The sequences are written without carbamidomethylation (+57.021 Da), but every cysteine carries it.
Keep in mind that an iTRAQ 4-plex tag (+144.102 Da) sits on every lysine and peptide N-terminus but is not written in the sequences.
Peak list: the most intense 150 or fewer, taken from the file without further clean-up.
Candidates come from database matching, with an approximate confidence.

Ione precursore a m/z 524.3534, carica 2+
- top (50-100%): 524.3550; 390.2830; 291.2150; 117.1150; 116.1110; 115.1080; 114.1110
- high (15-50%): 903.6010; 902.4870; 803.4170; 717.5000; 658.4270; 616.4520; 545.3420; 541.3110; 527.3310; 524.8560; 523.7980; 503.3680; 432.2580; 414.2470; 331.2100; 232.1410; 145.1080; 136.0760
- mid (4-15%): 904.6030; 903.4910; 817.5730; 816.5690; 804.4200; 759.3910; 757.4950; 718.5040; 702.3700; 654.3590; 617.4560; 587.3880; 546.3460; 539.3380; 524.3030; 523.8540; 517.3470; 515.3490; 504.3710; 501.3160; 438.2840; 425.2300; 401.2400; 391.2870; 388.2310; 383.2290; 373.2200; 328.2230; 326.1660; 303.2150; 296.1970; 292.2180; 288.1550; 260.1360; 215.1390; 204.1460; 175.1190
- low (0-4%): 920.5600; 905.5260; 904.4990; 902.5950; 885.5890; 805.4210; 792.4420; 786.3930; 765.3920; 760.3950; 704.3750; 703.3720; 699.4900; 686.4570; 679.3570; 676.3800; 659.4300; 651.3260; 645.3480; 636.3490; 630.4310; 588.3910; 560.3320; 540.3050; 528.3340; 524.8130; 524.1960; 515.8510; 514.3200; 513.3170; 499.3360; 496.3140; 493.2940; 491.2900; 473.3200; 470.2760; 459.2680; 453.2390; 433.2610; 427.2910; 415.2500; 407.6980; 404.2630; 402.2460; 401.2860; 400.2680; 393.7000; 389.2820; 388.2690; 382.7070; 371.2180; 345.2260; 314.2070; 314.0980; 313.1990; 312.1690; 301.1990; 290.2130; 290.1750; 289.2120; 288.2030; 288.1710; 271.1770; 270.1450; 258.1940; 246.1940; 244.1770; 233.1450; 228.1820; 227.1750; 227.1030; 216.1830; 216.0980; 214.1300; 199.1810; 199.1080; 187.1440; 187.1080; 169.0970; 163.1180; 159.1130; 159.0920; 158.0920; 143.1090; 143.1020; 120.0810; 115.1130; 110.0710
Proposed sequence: SVTLLVK, 99%
Formula: C43[13C]6H90N10[15N]2O12; Calculated mass: 1046.6943 Da; Intensity explained: 67%; Bonds covered: 6 of 6; Precursor neutral mass: 1046.692 Da; Residues whose order the peaks leave open: none
Peak labels: 291.2150 y1+, 390.2830 y2+, 503.3680 y3+, 616.4520 y4+, 717.5000 y5+, 816.5690 y6+, 232.1410 b1+, 331.2100 b2+, 432.2580 b3+, 545.3420 b4+, 658.4270 b5+, 757.4950 b6+, 699.4900 y5-H2O+, 313.1990 b2-H2O+, 414.2470 b3-H2O+, 527.3310 b4-H2O+, 204.1460 a1+, 303.2150 a2+, 404.2630 a3+, 517.3470 a4+, 630.4310 a5+, 515.3490 parent-H2O++, 524.3550 parent++, 187.1440 int. TL-CO, 199.1810 int. LL-CO, 215.1390 int. TL, 227.1750 int. LL, 296.1970 int. VTL-H2O, 314.2070 int. VTL, 328.2230 int. TLL, 427.2910 int. VTLL, 145.1080 intact tag, 114.1110 reporter ion, 115.1080 reporter ion, 115.1130 reporter ion, 116.1110 reporter ion, 117.1150 reporter ion, 233.1450 b1+ M+1, 292.2180 y1+ M+1, 391.2870 y2+ M+1, 415.2500 b3-H2O+ M+1, 433.2610 b3+ M+1, 504.3710 y3+ M+1, 515.8510 parent-H2O++ M+1, 524.8560 parent++ M+1, 528.3340 b4-H2O+ M+1, 546.3460 b4+ M+1, 617.4560 y4+ M+1, 659.4300 b5+ M+1, 718.5040 y5+ M+1, 817.5730 y6+ M+1

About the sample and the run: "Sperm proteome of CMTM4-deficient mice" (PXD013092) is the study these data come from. The sample is from Mus musculus. Conditions of this sample: material: sperm; itraq mix: Cmtm4 knockout and wild type. Enzyme used for proteolysis: trypsin. The data come from Q Exactive.